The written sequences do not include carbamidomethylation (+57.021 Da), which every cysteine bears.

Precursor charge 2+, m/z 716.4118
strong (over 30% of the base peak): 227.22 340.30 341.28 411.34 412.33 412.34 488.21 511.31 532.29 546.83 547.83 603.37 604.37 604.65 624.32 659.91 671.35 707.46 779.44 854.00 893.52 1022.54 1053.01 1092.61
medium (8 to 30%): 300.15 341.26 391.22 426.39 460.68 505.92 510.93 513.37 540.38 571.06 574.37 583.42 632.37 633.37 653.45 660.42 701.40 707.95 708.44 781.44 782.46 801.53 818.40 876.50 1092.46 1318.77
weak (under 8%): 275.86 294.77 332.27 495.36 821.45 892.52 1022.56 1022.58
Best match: LLIAELFQNDKK
Certainty: 0.99
Could also be: none
Elemental formula: C66H110N16O19
Intensity explained: 41%
Backbone bonds with an ion: 7 of 11
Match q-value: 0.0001
Source protein: Protein DOP1 (DOP1, Q03921)
Location: 1411-1422
Neutral mass: 1430.809 Da
Stretches of unproven order: Q8-K12
Peak assignments: {"b2+": 227.22, "b3+": 340.30, "b4+": 411.34, "y8++": 511.31, "b5+": 540.38, "y9++": 546.83, "y10++": 603.37, "y5+": 632.37, "y5+ iso1": 633.37, "b6+": 653.45, "y11++": 659.91, "prec-H2O++": 707.46, "y6+": 779.44, "y7+": 892.52, "y9+": 1092.61, "y11+": 1318.77}

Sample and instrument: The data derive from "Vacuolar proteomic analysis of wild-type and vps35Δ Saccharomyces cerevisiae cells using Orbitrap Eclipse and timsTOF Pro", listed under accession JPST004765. Sample from Saccharomyces cerevisiae. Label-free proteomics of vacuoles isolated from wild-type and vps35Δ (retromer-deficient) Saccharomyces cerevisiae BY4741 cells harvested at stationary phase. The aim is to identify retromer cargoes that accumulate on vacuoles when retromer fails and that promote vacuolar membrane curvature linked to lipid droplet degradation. Experimental condition: strain: BY4741; material: isolated vacuoles; genotype: vps35 deletion; time: stationary phase. Proteolysis: trypsin. The fragment scans are low resolution (about ±0.5 m/z).